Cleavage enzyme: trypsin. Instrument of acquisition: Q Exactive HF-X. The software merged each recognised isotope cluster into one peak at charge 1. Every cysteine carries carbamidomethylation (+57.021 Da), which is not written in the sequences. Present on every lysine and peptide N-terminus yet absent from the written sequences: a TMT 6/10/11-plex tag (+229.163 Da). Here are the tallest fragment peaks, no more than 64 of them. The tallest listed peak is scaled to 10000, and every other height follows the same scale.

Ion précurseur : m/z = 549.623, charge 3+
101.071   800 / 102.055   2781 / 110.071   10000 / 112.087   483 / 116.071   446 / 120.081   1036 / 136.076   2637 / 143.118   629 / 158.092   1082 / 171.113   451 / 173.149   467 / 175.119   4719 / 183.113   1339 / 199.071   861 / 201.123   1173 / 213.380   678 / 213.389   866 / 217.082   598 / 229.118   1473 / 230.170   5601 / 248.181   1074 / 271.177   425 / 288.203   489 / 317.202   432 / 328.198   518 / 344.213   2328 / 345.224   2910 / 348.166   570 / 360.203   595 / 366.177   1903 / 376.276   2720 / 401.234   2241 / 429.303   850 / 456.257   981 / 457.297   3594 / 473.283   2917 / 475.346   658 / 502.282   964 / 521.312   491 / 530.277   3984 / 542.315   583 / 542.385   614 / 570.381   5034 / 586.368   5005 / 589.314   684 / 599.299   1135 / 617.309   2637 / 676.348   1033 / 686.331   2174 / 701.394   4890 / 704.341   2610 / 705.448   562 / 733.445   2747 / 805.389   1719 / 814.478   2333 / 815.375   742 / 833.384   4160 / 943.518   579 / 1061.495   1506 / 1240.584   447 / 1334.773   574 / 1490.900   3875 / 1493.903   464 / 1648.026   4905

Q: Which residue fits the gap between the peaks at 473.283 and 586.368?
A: The distance between the peaks is 113.085, which fits the residue mass of leucine or isoleucine (L/I), 113.084.

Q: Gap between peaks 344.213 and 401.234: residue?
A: The two peaks differ by 57.021; this matches glycine (G), residue mass 57.021.

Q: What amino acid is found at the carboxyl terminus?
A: Arginine, written R.

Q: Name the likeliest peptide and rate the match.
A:
- NGESSELDLQGIR | high

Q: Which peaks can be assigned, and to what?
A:
175.119	y1+
288.203	y2+
345.224	y3+
473.283	y4+
586.368	y5+
701.394	y6+
814.478	y7+
943.518	y8+
344.213	b1+
401.234	b2+
530.277	b3+
617.309	b4+
704.341	b5+
833.384	b6+
1061.495	b8+
158.092	y1-NH3+
271.177	y2-NH3+
328.198	y3-NH3+
456.257	y4-NH3+
599.299	b4-H2O+
686.331	b5-H2O+
815.375	b6-H2O+
502.282	a3+
589.314	a4+
676.348	a5+
805.389	a6+
143.118	internal GI-CO
171.113	internal GI
199.071	internal ES-H2O
201.123	internal LD-CO
217.082	internal ES
229.118	internal LD
101.071	immonium Q
102.055	immonium E
112.087	immonium R-NH3
230.170	cleaved tag

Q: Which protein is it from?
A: Protein canopy homolog 2 (CNPY2, Q9Y2B0), residues 112 to 124.

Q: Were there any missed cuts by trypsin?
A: Missed sites: 0.

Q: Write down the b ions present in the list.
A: b1, b2, b3, b4, b5, b6 and b8.